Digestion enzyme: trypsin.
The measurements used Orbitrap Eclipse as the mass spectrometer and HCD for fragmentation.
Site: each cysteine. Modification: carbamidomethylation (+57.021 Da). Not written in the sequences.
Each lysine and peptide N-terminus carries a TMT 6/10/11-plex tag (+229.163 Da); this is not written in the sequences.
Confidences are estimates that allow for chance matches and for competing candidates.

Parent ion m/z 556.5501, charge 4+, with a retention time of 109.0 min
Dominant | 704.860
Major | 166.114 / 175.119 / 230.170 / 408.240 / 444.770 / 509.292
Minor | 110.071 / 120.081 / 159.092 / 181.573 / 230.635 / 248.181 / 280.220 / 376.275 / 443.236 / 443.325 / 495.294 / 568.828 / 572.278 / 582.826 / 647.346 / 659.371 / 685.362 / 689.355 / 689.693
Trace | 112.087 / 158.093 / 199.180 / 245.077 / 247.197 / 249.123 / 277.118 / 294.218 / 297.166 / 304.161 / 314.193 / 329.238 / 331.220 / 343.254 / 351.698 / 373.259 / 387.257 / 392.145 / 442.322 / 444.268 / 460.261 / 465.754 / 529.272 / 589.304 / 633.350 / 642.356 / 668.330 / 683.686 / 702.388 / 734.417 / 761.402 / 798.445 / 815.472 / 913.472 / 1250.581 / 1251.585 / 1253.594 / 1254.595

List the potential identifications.
KWDEFEDLLEERR
Conf.: very high, 99%

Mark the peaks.
ion	m/z
R-NH3 immonium	112.087
F immonium	120.081
y1-NH3	158.093
W immonium	159.092
y2²⁺	166.114
y1	175.119
cleaved tag	230.170
y3²⁺	230.635
int DE	245.077
int EF-CO	249.123
int EF	277.118
b1²⁺	294.218
y2-NH3	314.193
y2	331.220
y5²⁺	351.698
b2²⁺	387.257
int DEF	392.145
y6²⁺	408.240
y3-NH3	443.236
b3²⁺	444.770
y3	460.261
y7²⁺	465.754
b4²⁺	509.292
y4-NH3	572.278
b5²⁺	582.826
y4	589.304
b6²⁺	647.346
y10²⁺	668.330
y5-NH3	685.362
y5	702.388
b7²⁺	704.860
b8²⁺	761.402
y6-NH3	798.445
y6	815.472
y7-NH3	913.472

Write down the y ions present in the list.
y1, y2, y3, y4, y5, y6, y7 and y10.